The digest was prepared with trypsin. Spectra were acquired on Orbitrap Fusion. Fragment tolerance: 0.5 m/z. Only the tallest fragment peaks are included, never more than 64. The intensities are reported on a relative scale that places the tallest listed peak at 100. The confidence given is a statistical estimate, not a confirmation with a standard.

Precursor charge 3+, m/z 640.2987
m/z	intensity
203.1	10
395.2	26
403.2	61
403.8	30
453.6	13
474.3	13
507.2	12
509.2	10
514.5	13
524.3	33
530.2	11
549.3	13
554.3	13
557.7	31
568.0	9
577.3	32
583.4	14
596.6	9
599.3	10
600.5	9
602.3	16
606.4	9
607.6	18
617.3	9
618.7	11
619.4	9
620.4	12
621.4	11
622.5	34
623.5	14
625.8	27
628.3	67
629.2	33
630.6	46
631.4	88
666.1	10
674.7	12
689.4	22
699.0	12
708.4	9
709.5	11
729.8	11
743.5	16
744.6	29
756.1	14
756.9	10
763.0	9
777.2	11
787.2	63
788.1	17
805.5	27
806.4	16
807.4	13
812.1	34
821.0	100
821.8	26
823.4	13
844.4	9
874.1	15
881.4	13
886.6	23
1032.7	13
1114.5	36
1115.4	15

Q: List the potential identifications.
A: FMEYFHSATPALEYGR
Est. probability: 0.99

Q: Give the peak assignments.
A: [(821.0, "y_14^2"), (403.2, "y_7^2"), (1114.5, "b_9"), (524.3, "y_4"), (557.7, "b_9^2"), (805.5, "y_7"), (395.2, "y_3"), (886.6, "y_15^2"), (689.4, "b_12-18^2"), (806.4, "y_7+i"), (1115.4, "b_9+i"), (453.6, "y_8^2"), (674.7, "y_12^2"), (620.4, "y_5-17"), (507.2, "b_8^2 or y_4-17"), (606.4, "b_10^2"), (844.4, "b_14^2"), (763.0, "b_13^2"), (619.4, "y_5-18"), (708.4, "y_6")]